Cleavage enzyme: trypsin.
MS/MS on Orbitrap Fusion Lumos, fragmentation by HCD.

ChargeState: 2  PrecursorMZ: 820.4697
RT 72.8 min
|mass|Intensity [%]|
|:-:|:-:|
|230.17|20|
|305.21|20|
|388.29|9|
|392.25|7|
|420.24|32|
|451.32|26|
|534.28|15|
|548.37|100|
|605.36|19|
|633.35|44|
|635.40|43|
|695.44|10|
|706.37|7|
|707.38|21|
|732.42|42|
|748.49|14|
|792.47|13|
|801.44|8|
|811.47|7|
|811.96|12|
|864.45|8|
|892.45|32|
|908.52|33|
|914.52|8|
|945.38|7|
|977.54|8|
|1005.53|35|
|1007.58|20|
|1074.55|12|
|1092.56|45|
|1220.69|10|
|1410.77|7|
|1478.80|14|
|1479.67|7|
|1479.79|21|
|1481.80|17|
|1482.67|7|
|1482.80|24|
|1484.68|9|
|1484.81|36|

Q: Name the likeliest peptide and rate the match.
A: (tmtpro)-DNVVC(cam)LSPK(tmtpro) (prob. 99%)

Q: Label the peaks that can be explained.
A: 305.21 cleaved tag, 392.25 a1, 420.24 b1, 451.32 y1, 534.28 b2, 548.37 y2, 605.36 a3, 633.35 b3, 635.40 y3, 732.42 b4, 748.49 y4, 811.47 precursor-H2O++, 811.96 precursor-NH3++, 864.45 a5, 892.45 b5, 908.52 y5, 977.54 a6, 1005.53 b6, 1007.58 y6, 1074.55 b7-H2O, 1092.56 b7, 1220.69 y8

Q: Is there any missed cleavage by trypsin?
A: None.

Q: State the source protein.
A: 60S ribosomal export protein NMD3 (NMD3, Q96D46), residues 252 to 260.

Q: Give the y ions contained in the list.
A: y1, y2, y3, y4, y5, y6 and y8.